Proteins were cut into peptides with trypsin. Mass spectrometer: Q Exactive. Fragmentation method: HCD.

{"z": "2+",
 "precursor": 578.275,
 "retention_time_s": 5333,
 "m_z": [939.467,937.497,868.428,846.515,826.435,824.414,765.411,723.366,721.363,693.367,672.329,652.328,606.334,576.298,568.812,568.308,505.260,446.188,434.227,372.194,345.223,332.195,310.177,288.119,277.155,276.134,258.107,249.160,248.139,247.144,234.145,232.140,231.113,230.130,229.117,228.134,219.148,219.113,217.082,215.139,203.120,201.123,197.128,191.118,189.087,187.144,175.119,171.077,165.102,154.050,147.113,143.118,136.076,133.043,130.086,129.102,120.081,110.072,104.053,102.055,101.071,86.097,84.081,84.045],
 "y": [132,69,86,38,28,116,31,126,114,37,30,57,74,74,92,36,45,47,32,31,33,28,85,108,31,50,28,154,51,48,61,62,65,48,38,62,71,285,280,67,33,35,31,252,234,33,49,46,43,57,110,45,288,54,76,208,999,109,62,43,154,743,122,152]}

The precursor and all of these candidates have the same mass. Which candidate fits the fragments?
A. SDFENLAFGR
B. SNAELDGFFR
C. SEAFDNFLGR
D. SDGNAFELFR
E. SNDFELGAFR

Option C: SEAFDNFLGR.

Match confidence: confident, 99%
Peak identities: 84.05 imm(E-H2O) | 86.10 imm(L/I) | 102.06 imm(E) | 120.08 imm(F) | 175.12 y1 | 189.09 a2 | 217.08 b2 | 232.14 y2 | 288.12 b3 | 345.22 y3 | 606.33 y5 | 721.36 y6 | 868.43 y7 | 939.47 y8
Probable second peptide in the scan: FALTFAAAESK (2+, m/z 578.31): 147.11 y1 | 219.11 b2 | 234.15 y2 | 332.20 b3 | 434.23 y4 | 505.26 y5 | 576.30 y6 | 723.37 y7 | 824.41 y8 | 937.50 y9